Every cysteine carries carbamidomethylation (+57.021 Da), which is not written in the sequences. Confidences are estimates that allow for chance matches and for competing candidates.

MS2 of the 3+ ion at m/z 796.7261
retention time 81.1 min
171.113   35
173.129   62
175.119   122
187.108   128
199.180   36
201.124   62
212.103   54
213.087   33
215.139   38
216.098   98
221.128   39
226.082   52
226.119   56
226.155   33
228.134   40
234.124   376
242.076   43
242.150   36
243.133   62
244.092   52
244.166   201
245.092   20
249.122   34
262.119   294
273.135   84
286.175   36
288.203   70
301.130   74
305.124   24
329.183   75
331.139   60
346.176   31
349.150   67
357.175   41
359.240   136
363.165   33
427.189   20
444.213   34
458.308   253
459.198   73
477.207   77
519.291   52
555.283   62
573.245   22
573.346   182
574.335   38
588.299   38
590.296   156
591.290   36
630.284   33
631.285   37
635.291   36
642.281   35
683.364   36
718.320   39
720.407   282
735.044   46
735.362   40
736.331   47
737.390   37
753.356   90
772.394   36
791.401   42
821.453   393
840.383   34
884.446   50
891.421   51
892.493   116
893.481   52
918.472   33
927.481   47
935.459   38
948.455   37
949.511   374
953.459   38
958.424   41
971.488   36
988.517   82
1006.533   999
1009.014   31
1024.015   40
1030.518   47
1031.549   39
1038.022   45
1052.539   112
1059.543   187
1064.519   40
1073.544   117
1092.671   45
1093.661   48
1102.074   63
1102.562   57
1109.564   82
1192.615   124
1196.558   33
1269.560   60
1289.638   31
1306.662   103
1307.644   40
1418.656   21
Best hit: NFSQLYSLENWGGATFDVALR - 0.99
Modifications: none | Chemical formula: C109H158N28O33 | Precursor error: +0.8 ppm | Bond coverage: 17 of 20 | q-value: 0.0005 | Source protein: Pyruvate carboxylase (PSYICH_LOCUS11609, A0A9P0CYZ9) | Location: 603-623 | Protein's organism: Psylliodes chrysocephalus | Neutral mass: 2387.156 Da | Peptide ends: one end was not made by the enzyme | Residues the ladder does not order: N1-F2, L8-E9, F16-D17
Peak assignments:
175.119 → y1
288.203 → y2
359.240 → y3
458.308 → y4
720.407 → y6
821.453 → y7
892.493 → y8
949.511 → y9
1006.533 → y10
1192.615 → y11
1306.662 → y12
262.119 → b2
349.150 → b3
477.207 → b4
590.296 → b5
753.356 → b6
840.383 → b7
1196.558 → b10
988.517 → y10-18
588.299 → y11-17(2+)
1289.638 → y12-17
1418.656 → y13-17
891.421 → y16-17(2+)
245.092 → b2-17
331.139 → b3-18
459.198 → b4-18
736.331 → b6-17
935.459 → b8-18
1064.519 → b9-18
234.124 → a2
171.113 → internal-VA
173.129 → internal-SL-28
201.124 → internal-SL
215.139 → internal-LE-28
216.098 → internal-SQ
221.128 → internal-TF-28
226.082 → internal-EN-18
242.150 → internal-QL
243.133 → internal-LE
244.092 → internal-EN
249.122 → internal-TF
273.135 → internal-NW-28
301.130 → internal-NW
329.183 → internal-SQL
357.175 → internal-LEN
363.165 → internal-FSQ

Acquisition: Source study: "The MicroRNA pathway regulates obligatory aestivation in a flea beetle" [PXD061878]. Organism: Psylliodes chrysocephalus. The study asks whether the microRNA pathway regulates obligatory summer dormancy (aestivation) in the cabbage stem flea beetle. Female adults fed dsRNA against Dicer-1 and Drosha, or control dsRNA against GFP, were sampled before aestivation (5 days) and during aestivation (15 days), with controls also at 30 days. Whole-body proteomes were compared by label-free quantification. The sample: material: whole body, adult females (pool of 4). enzyme=trypsin. Recorded with HCD fragmentation (instrument: Q Exactive).